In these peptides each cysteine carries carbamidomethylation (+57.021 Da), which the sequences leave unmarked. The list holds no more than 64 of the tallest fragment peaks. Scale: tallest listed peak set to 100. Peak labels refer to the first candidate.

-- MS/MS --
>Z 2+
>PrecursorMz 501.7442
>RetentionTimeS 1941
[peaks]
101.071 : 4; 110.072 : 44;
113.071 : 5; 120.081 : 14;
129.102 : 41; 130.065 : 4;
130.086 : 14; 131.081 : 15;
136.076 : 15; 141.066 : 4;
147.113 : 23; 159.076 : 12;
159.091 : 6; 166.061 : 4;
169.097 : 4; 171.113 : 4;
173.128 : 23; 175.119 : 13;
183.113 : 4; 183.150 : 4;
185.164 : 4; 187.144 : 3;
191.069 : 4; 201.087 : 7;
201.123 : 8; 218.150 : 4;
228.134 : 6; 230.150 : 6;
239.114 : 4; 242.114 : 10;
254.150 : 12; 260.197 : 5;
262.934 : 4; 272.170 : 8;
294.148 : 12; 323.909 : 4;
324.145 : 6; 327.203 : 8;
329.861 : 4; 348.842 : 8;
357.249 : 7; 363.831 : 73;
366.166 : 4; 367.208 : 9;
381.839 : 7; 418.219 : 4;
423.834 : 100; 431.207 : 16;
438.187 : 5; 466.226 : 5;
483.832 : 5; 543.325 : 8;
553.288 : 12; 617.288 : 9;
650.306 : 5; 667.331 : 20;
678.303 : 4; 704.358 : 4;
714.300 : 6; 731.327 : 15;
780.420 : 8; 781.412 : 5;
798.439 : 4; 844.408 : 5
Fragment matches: y(1) +K 147.113, y(2) +M[Oxidation] 294.148, y(3) +H 431.207, y(4) +W 617.288, y(5) +N 731.327, y(5)^2 366.166, y(6) +L 844.408, y(7)^2 +S 466.226, b(2) +AS 159.076, y(1)-H2O 129.102, y(1)-NH3 130.086, y(2)-CH4SO 230.150, y(3)-CH4SO 367.208, y(4)-CH4SO 553.288, y(5)-CH4SO 667.331, y(5)-NH3 714.300, y(6)-CH4SO 780.420, b(2)-H2O 141.066, b(3)-H2O 254.150, a(2) 131.081, internal NWH 438.187, H immonium 110.072, W immonium 159.091
Putative peptide: ASLNWHM[Oxidation]K [99%]
Calculated mass: 1001.4753 Da; Mass error: -1.4 ppm; Explained intensity: 42%; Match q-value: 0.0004; Observed mass: 1001.474 Da; Order not fixed by the main ion series: none

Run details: Species of origin: Homo sapiens. Protease for the digest: trypsin. Acquired on Q Exactive Plus with HCD.